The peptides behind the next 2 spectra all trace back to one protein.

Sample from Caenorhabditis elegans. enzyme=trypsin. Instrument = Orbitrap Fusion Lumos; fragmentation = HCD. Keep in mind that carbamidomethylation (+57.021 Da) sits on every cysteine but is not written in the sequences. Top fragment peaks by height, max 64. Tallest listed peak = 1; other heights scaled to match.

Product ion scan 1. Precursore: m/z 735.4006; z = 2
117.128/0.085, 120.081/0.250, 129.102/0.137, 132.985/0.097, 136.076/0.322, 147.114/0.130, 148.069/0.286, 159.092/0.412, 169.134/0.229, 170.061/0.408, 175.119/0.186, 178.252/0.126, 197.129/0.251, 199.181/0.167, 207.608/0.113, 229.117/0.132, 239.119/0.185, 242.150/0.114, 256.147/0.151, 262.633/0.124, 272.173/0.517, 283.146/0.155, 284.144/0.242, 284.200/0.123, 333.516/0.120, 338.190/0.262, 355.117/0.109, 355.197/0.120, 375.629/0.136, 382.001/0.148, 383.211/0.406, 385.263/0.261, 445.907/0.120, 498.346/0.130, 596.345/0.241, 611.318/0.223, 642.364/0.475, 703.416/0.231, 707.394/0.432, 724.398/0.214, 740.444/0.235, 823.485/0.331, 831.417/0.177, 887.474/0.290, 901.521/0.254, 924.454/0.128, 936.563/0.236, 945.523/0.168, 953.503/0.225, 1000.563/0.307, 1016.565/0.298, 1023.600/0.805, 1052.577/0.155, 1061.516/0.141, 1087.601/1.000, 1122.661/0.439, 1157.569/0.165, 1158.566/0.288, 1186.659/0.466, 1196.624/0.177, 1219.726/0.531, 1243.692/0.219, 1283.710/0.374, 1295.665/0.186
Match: WPVSLM(ox)QNLLPR
Certainty: very strong, 99%
Labelled peaks: 1087.601 is y9 | 1023.600 is y9-CH4SO | 1219.726 is y11-CH4SO | 272.173 is y2 | 642.364 is y11++ | 1186.659 is y10 | 1122.661 is y10-CH4SO | 159.092 is imm(W) | 383.211 is b3 | 1283.710 is y11 | 823.485 is y7-CH4SO | 1000.563 is y8 | 887.474 is y7 | 385.263 is y3 | 284.144 is b2 | 936.563 is y8-CH4SO | 740.444 is y6 | 175.119 is y1 | 1295.665 is b11 | 256.147 is a2 | 498.346 is y4

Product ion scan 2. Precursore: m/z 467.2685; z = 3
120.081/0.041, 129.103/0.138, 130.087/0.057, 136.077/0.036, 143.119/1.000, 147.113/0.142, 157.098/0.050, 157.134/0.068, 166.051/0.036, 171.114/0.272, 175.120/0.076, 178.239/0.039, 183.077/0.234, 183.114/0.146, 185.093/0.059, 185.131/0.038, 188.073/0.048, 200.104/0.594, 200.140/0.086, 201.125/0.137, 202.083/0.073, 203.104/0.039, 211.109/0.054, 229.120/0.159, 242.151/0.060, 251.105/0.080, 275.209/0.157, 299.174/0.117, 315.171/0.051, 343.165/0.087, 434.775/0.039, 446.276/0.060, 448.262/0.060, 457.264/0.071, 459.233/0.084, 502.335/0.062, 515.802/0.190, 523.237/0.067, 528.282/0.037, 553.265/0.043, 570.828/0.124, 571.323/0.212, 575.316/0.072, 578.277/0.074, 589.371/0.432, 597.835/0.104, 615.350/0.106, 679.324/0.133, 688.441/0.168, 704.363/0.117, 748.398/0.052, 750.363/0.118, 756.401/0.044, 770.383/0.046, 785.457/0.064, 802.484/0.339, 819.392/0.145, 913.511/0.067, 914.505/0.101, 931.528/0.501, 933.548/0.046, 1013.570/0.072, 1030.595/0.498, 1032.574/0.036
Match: GIAQVENVSNIKK
Certainty: very strong, 99%
Labelled peaks: 143.119 is a2 | 200.104 is internal-AQ | 931.528 is y8 | 1030.595 is y9 | 589.371 is y5 | 802.484 is y7 | 171.114 is b2 | 571.323 is y10-NH3++ | 515.802 is y9++ | 688.441 is y6 | 229.120 is internal-VE | 275.209 is y2 | 147.113 is y1 | 129.103 is y1-H2O | 201.125 is internal-VE-CO | 570.828 is y10-H2O++ | 299.174 is internal-AQV | 615.350 is y11++ | 914.505 is y8-NH3 | 343.165 is internal-VEN | 202.083 is internal-SN | 1013.570 is y9-NH3 | 457.264 is y8-H2O++ | 157.134 is internal-IA-CO | 913.511 is y8-H2O | 785.457 is y7-NH3 | 502.335 is y4 | 242.151 is b3 | 448.262 is y12+++ | 130.087 is y1-NH3 | 211.109 is internal-VE-H2O | 185.131 is internal-IA

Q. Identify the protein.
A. Alpha-1,4 glucan phosphorylase (pygl-1, Q9N5U1).

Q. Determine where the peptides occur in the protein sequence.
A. GIAQVENVSNIKK (52-64), WPVSLMQNLLPR (422-433).

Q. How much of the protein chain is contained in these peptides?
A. 3% of the protein: 25 of 882 residues.